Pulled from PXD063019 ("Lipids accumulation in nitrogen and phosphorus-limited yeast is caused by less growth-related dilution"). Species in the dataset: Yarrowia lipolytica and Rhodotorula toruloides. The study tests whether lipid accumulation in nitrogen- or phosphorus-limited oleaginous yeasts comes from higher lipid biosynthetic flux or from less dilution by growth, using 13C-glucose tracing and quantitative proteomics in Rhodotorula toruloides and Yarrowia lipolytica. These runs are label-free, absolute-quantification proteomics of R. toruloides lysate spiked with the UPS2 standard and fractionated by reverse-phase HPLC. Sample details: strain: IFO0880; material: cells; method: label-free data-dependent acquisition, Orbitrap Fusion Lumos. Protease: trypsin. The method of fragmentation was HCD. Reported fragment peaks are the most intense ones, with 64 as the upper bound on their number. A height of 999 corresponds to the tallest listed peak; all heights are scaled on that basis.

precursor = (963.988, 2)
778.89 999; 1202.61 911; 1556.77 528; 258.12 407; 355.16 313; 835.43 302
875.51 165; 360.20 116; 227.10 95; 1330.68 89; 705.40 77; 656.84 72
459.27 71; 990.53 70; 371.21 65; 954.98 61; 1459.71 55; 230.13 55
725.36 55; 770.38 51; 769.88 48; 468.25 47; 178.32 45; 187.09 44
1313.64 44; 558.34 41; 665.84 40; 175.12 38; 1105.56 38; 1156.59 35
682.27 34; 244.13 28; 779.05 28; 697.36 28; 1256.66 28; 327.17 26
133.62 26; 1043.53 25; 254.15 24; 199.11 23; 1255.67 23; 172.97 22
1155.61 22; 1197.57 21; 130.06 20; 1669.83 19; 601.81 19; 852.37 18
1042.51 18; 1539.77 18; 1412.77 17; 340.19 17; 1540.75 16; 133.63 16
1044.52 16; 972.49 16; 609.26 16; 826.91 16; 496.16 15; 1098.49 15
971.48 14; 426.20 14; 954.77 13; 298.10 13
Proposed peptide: AWLPEQPDDGLFVVGQR 0.99
PTMs: none; Molecular formula: C88H131N23O26; Theoretical neutral mass: 1925.9636 Da; Explained intensity: 88%; Bonds covered: 13 of 16; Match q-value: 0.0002; Observed mass: 1925.961 Da
What each peak is: 175.12 = y1 | 360.20 = y3 | 459.27 = y4 | 558.34 = y5 | 705.40 = y6 | 875.51 = y8 | 990.53 = y9 | 1105.56 = y10 | 1202.61 = y11 | 601.81 = y11^2 | 1330.68 = y12 | 665.84 = y12^2 | 1459.71 = y13 | 1556.77 = y14 | 778.89 = y14^2 | 835.43 = y15^2 | 258.12 = b2 | 371.21 = b3 | 725.36 = b6 | 1313.64 = y12-17 | 656.84 = y12-18^2 | 769.88 = y14-18^2 | 770.38 = y14-17^2 | 826.91 = y15-17^2 | 230.13 = a2 | 697.36 = a6 | 954.98 = parent-18^2 | 199.11 = PE-28 internal | 227.10 = PE internal | 340.19 = LPE internal | 355.16 = PEQ internal | 468.25 = LPEQ internal | 682.27 = PEQPDD internal